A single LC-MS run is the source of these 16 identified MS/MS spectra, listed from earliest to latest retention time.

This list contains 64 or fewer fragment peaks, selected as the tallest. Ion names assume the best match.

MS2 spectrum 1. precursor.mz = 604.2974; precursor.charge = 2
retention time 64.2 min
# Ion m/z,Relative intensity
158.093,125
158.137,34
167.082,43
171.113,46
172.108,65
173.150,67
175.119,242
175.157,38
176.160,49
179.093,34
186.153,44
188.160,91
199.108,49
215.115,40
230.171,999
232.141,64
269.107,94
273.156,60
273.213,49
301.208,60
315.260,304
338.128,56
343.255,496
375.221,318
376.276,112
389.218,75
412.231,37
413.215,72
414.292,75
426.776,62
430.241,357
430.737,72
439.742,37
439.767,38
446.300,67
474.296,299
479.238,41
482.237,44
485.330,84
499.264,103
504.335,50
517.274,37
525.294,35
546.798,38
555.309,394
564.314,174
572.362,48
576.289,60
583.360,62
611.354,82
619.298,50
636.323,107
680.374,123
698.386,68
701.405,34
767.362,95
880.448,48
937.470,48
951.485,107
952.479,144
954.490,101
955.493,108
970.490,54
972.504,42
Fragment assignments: 175.12 y1 +R; 232.14 y2 +G; 430.24 y4 +PT; 343.26 b1 +(tmt)-L; 474.30 b2 +M; 611.35 b3 +H; 158.09 y1-NH3; 215.12 y2-NH3; 412.23 y4-H2O; 413.22 y4-NH3; 499.26 y5-H3PO4; 636.32 y6-H3PO4; 767.36 y7-H3PO4; 680.37 b4-H3PO4; 389.22 b5-H3PO4++; 439.74 b6-H3PO4++; 315.26 a1; 446.30 a2; 583.36 a3; 555.31 precursor-H3PO4++; 171.11 int. PT-CO; 199.11 int. PT; 269.11 int. MH; 230.17 intact tag
Likeliest peptide: (tmt)-LMHS(ph)PTGR - confident
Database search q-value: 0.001; Residues whose order the peaks leave open: P5-T6

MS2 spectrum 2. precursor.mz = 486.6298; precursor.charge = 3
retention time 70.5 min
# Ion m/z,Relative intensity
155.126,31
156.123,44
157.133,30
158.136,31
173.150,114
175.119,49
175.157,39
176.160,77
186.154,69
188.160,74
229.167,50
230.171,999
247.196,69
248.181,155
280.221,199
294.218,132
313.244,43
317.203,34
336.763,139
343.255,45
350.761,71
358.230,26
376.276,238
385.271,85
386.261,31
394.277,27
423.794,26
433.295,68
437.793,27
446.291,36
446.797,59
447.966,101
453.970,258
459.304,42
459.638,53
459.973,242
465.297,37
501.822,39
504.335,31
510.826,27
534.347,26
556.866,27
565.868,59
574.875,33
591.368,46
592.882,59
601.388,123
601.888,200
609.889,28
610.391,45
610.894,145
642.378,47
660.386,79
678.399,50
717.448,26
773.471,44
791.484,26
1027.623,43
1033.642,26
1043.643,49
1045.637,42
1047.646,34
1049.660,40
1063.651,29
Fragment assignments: 376.28 y1 +K(tmt); 433.30 y2 +G; 534.35 y3 +T; 591.37 y4 +G; 294.22 b1++ +(tmt)-K(tmt); 350.76 b2++ +I; 660.39 y5-H3PO4; 773.47 y6-H3PO4; 385.27 b3-H3PO4++; 453.97 precursor-H3PO4+++; 230.17 intact tag
Likeliest peptide: (tmt)-K(tmt)IS(ph)GTGK(tmt) - confident
Residues whose order the peaks leave open: none

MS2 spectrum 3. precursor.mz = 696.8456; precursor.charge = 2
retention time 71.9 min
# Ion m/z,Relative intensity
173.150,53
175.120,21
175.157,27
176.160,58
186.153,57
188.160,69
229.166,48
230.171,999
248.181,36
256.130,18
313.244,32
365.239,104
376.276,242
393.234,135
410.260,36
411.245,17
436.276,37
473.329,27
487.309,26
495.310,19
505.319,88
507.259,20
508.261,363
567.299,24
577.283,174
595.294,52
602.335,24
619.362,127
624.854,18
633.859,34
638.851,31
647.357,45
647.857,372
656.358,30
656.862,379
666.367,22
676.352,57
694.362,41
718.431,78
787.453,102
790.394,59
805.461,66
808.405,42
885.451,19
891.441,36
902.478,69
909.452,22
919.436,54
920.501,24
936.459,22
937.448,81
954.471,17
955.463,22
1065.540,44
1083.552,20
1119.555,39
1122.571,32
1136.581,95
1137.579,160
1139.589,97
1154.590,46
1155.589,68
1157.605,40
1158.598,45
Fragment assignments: 376.28 y1 +K(tmt); 505.32 y2 +E; 619.36 y3 +N; 718.43 y4 +V; 393.23 b1 +(tmt)-Y; 508.26 b2 +D; 487.31 y2-H2O; 602.34 y3-NH3; 787.45 y5-H3PO4; 902.48 y6-H3PO4; 577.28 b3-H3PO4; 676.35 b4-H3PO4; 790.39 b5-H3PO4; 919.44 b6-H3PO4; 365.24 a1; 647.86 precursor-H3PO4++; 230.17 intact tag
Likeliest peptide: (tmt)-YDS(ph)VNEK(tmt) - confident
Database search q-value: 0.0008; Residues whose order the peaks leave open: none

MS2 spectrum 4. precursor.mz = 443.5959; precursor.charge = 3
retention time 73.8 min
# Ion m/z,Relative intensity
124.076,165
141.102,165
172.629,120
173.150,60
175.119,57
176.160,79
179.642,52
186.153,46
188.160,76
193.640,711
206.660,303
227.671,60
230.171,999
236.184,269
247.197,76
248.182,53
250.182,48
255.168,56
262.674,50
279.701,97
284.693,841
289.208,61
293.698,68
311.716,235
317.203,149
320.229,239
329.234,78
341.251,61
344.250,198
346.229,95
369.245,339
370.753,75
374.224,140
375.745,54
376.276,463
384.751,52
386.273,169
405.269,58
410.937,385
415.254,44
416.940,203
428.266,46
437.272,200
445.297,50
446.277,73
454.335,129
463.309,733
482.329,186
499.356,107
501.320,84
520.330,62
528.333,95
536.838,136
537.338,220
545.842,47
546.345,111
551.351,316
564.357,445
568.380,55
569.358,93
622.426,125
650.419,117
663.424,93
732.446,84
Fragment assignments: 376.28 y1 +K(tmt); 463.31 y2 +S; 564.36 y3 +T; 663.42 y4 +V; 386.27 b1 +(tmt)-R; 193.64 b1++; 499.36 b2 +L; 250.18 b2++; 445.30 y2-H2O; 546.35 y3-H2O; 732.45 y5-H3PO4; 482.33 b2-NH3; 568.38 b3-H3PO4; 284.69 b3-H3PO4++; 384.75 b5-H3PO4++; 428.27 b6-H3PO4++; 410.94 precursor-H3PO4+++; 230.17 intact tag
Likeliest peptide: (tmt)-RLS(ph)VTSK(tmt) - confident
Residues whose order the peaks leave open: none

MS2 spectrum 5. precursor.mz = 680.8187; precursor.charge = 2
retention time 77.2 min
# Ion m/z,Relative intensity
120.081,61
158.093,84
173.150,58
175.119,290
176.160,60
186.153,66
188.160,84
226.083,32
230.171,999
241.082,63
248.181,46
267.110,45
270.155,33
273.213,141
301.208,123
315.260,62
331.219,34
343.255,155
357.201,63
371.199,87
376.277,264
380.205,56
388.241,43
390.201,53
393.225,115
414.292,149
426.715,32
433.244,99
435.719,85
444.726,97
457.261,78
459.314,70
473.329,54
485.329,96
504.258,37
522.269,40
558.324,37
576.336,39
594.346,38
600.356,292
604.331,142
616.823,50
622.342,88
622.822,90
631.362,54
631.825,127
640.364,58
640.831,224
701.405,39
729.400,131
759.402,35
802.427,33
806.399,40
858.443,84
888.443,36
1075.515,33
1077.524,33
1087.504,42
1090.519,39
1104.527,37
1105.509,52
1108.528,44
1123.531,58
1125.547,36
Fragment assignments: 175.12 y1 +R; 393.23 y3 +FA; 522.27 y4 +E; 806.40 y6 +FH; 301.21 b1 +(tmt)-A; 388.24 b2 +S; 158.09 y1-NH3; 504.26 y4-H2O; 457.26 b3-H3PO4; 604.33 b4-H3PO4; 371.20 b5-H3PO4++; 435.72 b6-H3PO4++; 273.21 a1; 631.83 precursor-H3PO4++; 120.08 immonium F; 230.17 intact tag
Likeliest peptide: (tmt)-ASS(ph)FHEFAR - confident
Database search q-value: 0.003; Residues whose order the peaks leave open: F4-H5, F7-A8
Probably mixed in: (tmt)-LAADEEENADNNM(ox)K(tmt) [z=3] - 376.28 y1; 414.29 b2; 485.33 b3; 600.36 b4; 729.40 b5; 858.44 b6

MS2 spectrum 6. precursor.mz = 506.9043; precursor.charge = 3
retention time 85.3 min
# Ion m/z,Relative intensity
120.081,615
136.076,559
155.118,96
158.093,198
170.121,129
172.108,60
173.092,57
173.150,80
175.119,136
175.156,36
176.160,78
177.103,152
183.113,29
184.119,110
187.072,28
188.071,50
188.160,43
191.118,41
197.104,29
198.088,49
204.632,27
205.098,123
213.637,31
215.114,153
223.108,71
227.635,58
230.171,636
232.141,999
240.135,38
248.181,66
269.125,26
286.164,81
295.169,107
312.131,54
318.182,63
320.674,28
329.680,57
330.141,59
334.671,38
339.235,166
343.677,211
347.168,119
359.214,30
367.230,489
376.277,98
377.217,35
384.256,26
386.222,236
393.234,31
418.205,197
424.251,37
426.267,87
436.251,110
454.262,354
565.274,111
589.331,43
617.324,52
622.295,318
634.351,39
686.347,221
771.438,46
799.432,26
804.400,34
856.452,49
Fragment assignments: 175.12 y1 +R; 232.14 y2 +G; 347.17 y3 +D; 418.21 y4 +A; 565.27 y5 +F; 622.30 y6 +G; 367.23 b1 +(tmt)-H; 184.12 b1++; 454.26 b2 +S; 227.64 b2++; 617.32 b3 +Y; 158.09 y1-NH3; 215.11 y2-NH3; 330.14 y3-NH3; 804.40 y8-H3PO4; 436.25 b2-H2O; 686.35 b4-H3PO4; 343.68 b4-H3PO4++; 799.43 b5-H3PO4; 856.45 b6-H3PO4; 339.24 a1; 426.27 a2; 589.33 a3; 177.10 int. GF-CO; 187.07 int. AD; 205.10 int. GF; 318.18 int. LGF; 120.08 immonium F; 136.08 immonium Y; 230.17 intact tag
Likeliest peptide: (tmt)-HSYS(ph)LGFADGR - confident
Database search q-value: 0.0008; Residues whose order the peaks leave open: S4-L5

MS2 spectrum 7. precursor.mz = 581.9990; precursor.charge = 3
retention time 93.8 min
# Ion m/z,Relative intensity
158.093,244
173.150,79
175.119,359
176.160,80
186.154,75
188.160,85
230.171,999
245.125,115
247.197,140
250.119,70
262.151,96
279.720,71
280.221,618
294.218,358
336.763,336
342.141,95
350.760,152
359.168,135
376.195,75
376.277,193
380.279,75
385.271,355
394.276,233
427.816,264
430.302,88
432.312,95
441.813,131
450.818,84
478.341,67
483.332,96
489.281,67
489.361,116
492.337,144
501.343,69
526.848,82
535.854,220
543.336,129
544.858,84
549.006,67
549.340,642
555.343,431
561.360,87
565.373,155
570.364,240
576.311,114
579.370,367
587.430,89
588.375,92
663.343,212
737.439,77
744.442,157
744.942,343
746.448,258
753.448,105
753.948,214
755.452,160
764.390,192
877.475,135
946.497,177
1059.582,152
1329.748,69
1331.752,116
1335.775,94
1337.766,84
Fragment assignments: 175.12 y1 +R; 262.15 y2 +S; 376.20 y3 +N; 489.28 y4 +L; 576.31 y5 +S; 663.34 y6 +S; 764.39 y7 +T; 877.48 y8 +L; 587.43 b1 +(tmt)-K(tmt); 294.22 b1++; 350.76 b2++ +L; 158.09 y1-NH3; 245.13 y2-NH3; 359.17 y3-NH3; 946.50 y9-H3PO4; 1059.58 y10-H3PO4; 385.27 b3-H3PO4++; 441.81 b4-H3PO4++; 492.34 b5-H3PO4++; 535.85 b6-H3PO4++; 579.37 b7-H3PO4++; 549.34 precursor-H3PO4+++; 230.17 intact tag
Likeliest peptide: (tmt)-K(tmt)LS(ph)LTSSLNSR - confident
Residues whose order the peaks leave open: none

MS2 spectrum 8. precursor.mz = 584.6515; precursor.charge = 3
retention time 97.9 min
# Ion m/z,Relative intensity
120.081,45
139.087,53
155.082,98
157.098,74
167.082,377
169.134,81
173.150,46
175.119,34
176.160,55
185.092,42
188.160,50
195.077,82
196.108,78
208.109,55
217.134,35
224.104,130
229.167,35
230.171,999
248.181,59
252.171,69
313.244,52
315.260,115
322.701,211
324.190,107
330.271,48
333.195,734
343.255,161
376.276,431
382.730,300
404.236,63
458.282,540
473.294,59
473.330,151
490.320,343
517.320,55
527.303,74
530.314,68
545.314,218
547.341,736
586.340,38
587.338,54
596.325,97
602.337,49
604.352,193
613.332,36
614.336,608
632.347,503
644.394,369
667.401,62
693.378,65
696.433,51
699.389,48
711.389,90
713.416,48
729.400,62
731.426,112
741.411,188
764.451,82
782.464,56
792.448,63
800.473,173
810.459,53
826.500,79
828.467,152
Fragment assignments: 376.28 y1 +K(tmt); 490.32 y2 +N; 547.34 y3 +G; 644.39 y4 +P; 322.70 y4++; 343.26 b1 +(tmt)-L; 458.28 b2 +D; 545.31 b3 +S; 632.35 b4 +S; 729.40 b5 +P; 828.47 b6 +V; 473.29 y2-NH3; 530.31 y3-NH3; 713.42 y5-H3PO4; 826.50 y6-H3PO4; 527.30 b3-H2O; 614.34 b4-H2O; 711.39 b5-H2O; 810.46 b6-H2O; 315.26 a1; 517.32 a3; 604.35 a4; 800.47 a6; 155.08 int. PG; 157.10 int. SP-CO; 167.08 int. SP-H2O; 185.09 int. SP; 230.17 intact tag
Likeliest peptide: (tmt)-LDSSPVLS(ph)PGNK(tmt) - confident
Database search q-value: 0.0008; Residues whose order the peaks leave open: L7-S8

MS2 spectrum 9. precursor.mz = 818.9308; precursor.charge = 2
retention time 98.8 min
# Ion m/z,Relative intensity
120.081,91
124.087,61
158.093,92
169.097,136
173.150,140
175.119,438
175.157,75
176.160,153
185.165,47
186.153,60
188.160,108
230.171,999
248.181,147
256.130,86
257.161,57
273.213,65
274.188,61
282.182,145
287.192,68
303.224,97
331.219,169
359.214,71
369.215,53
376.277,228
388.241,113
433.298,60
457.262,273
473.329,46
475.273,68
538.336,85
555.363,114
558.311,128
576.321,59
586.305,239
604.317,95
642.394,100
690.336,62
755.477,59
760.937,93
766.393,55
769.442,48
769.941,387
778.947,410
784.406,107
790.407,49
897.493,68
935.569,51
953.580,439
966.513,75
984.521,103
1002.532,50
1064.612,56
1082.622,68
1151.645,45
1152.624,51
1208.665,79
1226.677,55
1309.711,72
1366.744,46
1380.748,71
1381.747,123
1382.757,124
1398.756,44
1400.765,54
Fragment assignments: 175.12 y1 +R; 274.19 y2 +V; 555.36 y5 +PAL; 642.39 y6 +S; 755.48 y7 +L; 953.58 y9 +PT; 1082.62 y10 +E; 331.22 b1 +(tmt)-T; 388.24 b2 +G; 158.09 y1-NH3; 257.16 y2-NH3; 538.34 y5-NH3; 935.57 y9-H2O; 1064.61 y10-H2O; 1151.65 y11-H3PO4; 576.32 y11-H3PO4++; 1208.67 y12-H3PO4; 457.26 b3-H3PO4; 586.31 b4-H3PO4; 784.41 b6-H3PO4; 897.49 b7-H3PO4; 984.52 b8-H3PO4; 303.22 a1; 769.94 precursor-H3PO4++; 169.10 int. PA; 256.13 int. SPA; 282.18 int. PAL; 369.22 int. LSPA; 230.17 intact tag
Likeliest peptide: (tmt)-TGS(ph)EPTLSPALVR - probable
Residues whose order the peaks leave open: P5-T6, P9-L11

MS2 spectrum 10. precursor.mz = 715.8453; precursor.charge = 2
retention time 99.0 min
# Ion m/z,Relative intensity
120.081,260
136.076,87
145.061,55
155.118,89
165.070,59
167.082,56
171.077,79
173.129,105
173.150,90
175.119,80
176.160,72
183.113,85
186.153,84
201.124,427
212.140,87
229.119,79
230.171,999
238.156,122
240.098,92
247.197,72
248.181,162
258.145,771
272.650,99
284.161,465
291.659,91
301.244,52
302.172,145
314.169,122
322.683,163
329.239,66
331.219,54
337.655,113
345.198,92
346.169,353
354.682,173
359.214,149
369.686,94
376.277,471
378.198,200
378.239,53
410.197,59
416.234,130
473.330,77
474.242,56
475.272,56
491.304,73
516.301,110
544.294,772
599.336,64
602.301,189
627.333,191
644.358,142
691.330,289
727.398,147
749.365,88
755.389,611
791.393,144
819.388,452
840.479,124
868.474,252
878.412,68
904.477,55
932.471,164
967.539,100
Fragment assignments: 359.21 b1 +(tmt)-E; 416.23 b2 +G; 544.29 b3 +Q; 691.33 b4 +M(ox); 819.39 b5 +Q; 932.47 b6 +L; 201.12 y2-H3PO4; 302.17 y3-H3PO4; 627.33 b4-CH4SO; 755.39 b5-CH4SO; 868.47 b6-CH4SO; 967.54 b7-CH4SO; 331.22 a1; 516.30 a3; 791.39 a5; 904.48 a6; 230.17 intact tag
Likeliest peptide: (tmt)-EGQM(ox)QLVTS(ph)L - probable
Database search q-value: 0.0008; Residues whose order the peaks leave open: V7-L10

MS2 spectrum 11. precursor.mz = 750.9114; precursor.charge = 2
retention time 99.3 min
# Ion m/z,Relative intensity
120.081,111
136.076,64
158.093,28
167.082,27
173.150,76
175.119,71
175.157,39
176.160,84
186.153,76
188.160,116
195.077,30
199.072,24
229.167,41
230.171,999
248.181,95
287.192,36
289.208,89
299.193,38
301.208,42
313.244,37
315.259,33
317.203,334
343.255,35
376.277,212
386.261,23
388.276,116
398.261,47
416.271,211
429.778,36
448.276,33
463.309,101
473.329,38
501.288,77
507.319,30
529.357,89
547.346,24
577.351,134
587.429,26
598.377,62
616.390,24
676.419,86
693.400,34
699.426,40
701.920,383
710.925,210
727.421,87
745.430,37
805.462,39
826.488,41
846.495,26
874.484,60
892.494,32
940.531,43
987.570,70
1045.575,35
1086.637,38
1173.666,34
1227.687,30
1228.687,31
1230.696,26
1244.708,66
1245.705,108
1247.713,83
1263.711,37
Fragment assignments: 376.28 y1 +K(tmt); 463.31 y2 +S; 577.35 y3 +N; 676.42 y4 +V; 805.46 y5 +E; 317.20 b1 +(tmt)-S; 416.27 b2 +V; 529.36 b3 +L; 874.48 y6-H3PO4; 987.57 y7-H3PO4; 1086.64 y8-H3PO4; 398.26 b2-H2O; 598.38 b4-H3PO4; 727.42 b5-H3PO4; 826.49 b6-H3PO4; 940.53 b7-H3PO4; 289.21 a1; 388.28 a2; 701.92 precursor-H3PO4++; 230.17 intact tag
Likeliest peptide: (tmt)-SVLS(ph)EVNSK(tmt) - confident
Residues whose order the peaks leave open: none

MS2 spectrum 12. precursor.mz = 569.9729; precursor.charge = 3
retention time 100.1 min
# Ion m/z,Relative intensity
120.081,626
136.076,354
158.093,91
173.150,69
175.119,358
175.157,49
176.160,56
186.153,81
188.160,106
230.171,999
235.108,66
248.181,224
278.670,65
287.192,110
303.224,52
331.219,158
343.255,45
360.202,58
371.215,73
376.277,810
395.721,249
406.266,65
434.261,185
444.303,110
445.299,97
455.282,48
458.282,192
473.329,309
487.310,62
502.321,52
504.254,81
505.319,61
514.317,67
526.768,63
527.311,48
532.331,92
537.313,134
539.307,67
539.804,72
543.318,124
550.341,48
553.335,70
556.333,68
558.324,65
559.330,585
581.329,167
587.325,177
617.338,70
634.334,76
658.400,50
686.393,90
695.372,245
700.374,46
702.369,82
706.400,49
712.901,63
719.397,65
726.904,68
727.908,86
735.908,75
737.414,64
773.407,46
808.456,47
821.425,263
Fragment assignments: 376.28 y1 +K(tmt); 287.19 b1 +(tmt)-G; 434.26 b2 +F; 581.33 b3 +F; 695.37 b4 +N; 808.46 b5 +L; 539.80 b7++ +NR; 445.30 y2-H3PO4; 532.33 y3-H3PO4; 458.28 y6-H3PO4++; 406.27 a2; 553.34 a3; 537.31 precursor-H3PO4+++; 120.08 immonium F; 230.17 intact tag
Likeliest peptide: (tmt)-GFFNLNRSS(ph)K(tmt) - probable; (tmt)-GFFNLNRS(ph)SK(tmt) - unlikely
The site of the modification is ambiguous.
Residues whose order the peaks leave open: N6-R7, S8-S9
Probably mixed in: (tmt)-IDEVEEM(ox)LTNNR [z=3] - 175.12 y1; 504.25 y4; 587.33 b3; 617.34 y5; 686.39 b4

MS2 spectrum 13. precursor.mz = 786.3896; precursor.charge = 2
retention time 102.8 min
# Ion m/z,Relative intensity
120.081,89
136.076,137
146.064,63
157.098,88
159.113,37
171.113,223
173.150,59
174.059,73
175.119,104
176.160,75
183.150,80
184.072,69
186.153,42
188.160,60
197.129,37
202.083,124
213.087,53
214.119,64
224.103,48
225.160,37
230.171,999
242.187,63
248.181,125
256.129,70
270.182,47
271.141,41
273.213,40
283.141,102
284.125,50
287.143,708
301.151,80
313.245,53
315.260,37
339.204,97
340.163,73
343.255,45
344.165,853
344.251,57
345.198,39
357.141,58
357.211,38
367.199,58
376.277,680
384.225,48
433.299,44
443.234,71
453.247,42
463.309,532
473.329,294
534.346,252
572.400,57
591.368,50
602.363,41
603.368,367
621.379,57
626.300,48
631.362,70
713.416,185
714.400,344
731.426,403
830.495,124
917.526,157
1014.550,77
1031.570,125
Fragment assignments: 376.28 y1 +K(tmt); 463.31 y2 +S; 534.35 y3 +A; 174.06 b1 +(ac)-M; 287.14 b2 +I; 344.17 b3 +G; 443.23 b4 +V; 603.37 y4-H3PO4; 731.43 y5-H3PO4; 830.50 y6-H3PO4; 917.53 y7-H3PO4; 1031.57 y8-H3PO4; 626.30 b6-H2O; 146.06 a1; 157.10 int. GV; 171.11 int. IG; 184.07 int. NS-H2O; 202.08 int. NS; 214.12 int. VN; 270.18 int. IGV; 271.14 int. GVN; 283.14 int. VNS-H2O; 301.15 int. VNS; 384.23 int. IGVN; 230.17 intact tag
Likeliest peptide: (ac)-MIGVNSVQS(ph)ASK(tmt) - confident
Residues whose order the peaks leave open: N5-S9

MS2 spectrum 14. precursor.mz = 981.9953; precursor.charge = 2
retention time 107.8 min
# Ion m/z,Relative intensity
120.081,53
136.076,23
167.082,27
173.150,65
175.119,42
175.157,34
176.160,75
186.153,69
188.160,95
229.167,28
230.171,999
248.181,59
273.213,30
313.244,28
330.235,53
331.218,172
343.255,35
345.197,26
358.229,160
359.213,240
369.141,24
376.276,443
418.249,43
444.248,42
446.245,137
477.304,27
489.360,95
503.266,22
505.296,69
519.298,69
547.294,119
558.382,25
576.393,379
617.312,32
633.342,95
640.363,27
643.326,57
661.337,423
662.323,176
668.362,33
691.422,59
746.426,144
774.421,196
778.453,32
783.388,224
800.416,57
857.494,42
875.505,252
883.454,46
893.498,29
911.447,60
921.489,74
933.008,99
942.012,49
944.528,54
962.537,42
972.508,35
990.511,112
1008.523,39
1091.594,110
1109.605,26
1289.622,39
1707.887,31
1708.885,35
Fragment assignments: 376.28 y1 +K(tmt); 489.36 y2 +L; 576.39 y3 +S; 691.42 y4 +D; 778.45 y5 +S; 875.51 y6 +P; 359.21 b1 +(tmt)-E; 446.25 b2 +S; 547.29 b3 +T; 661.34 b4 +N; 774.42 b5 +I; 921.49 b6 +F; 558.38 y3-H2O; 857.49 y6-H2O; 944.53 y7-H3PO4; 1091.59 y8-H3PO4; 643.33 b4-H2O; 990.51 b7-H3PO4; 1289.62 b10-H3PO4; 331.22 a1; 418.25 a2; 519.30 a3; 633.34 a4; 746.43 a5; 893.50 a6; 933.01 precursor-H3PO4++; 120.08 immonium F; 230.17 intact tag
Likeliest peptide: (tmt)-ESTNIFS(ph)PSDSLK(tmt) - confident
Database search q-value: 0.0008; Residues whose order the peaks leave open: none

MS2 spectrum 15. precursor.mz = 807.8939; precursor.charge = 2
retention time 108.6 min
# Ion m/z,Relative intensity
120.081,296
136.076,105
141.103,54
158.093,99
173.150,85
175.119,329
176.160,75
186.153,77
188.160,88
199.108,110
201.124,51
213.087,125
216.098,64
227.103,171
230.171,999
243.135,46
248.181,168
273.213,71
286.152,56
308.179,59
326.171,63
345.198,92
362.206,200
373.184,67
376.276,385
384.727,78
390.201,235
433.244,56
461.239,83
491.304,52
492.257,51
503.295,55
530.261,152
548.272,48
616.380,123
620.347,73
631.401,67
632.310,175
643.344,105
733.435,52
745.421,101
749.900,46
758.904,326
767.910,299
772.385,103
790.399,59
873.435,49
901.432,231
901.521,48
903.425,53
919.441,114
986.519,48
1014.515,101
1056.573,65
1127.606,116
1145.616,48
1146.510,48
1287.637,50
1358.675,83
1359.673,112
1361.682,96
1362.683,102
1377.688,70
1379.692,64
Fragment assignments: 175.12 y1 +R; 503.30 y4 +LSQ; 616.38 y5 +I; 745.42 y6 +E; 390.20 b1 +(tmt)-C(cam); 461.24 b2 +A; 158.09 y1-NH3; 286.15 y2-NH3; 373.18 y3-NH3; 1056.57 y9-H3PO4; 530.26 b3-H3PO4; 643.34 b4-H3PO4; 772.39 b5-H3PO4; 901.43 b6-H3PO4; 1014.52 b7-H3PO4; 1127.61 b8-H3PO4; 362.21 a1; 433.24 a2; 758.90 precursor-H3PO4++; 230.17 intact tag
Likeliest peptide: (tmt)-C(cam)AS(ph)LEEILSQR - confident
Residues whose order the peaks leave open: S3-E5, L8-Q10

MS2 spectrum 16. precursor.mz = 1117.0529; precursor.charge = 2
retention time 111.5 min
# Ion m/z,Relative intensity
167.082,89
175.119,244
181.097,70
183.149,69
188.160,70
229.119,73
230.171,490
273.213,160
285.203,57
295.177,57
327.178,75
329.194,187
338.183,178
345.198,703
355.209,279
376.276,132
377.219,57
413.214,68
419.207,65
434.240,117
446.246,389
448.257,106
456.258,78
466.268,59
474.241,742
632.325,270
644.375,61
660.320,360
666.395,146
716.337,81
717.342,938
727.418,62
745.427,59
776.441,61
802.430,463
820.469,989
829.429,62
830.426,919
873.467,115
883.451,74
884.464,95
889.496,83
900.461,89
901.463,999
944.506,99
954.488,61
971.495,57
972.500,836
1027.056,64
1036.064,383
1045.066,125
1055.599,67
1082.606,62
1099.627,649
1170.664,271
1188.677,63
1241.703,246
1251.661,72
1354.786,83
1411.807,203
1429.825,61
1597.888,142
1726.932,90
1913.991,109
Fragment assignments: 175.12 y1 +R; 419.21 y3 +PM(ox); 884.46 y8; 345.20 b1 +(tmt)-D; 474.24 b2 +E; 660.32 b3 +W; 717.34 b4 +G; 830.43 b5 +L; 901.46 b6 +A; 972.50 b7 +A; 355.21 y3-CH4SO; 456.26 y4-CH4SO; 666.40 y6-CH4SO; 820.47 y8-CH4SO; 883.45 b6-H2O; 954.49 b7-H2O; 1251.66 b10-H3PO4; 446.25 a2; 632.33 a3; 802.43 a5; 873.47 a6; 944.51 a7; 466.27 int. PGPLT; 230.17 intact tag
Likeliest peptide: (tmt)-DEWGLAAPIS(ph)PGPLTPM(ox)R - probable
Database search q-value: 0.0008; Residues whose order the peaks leave open: P8-S10, P11-T15, P16-M17

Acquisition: This sample is of Mus musculus origin. The study asks which phosphorylation sites in mouse cortical neurons depend on the kinase SLK. Cultured neurons were transduced with control or shRNA against Slk lentivirus (5 replicates each), TMT10plex-labelled, combined, phospho-enriched and fractionated, so each run holds all conditions mixed. Digestion was done with trypsin. Which instrument and fragmentation? Q Exactive and HCD.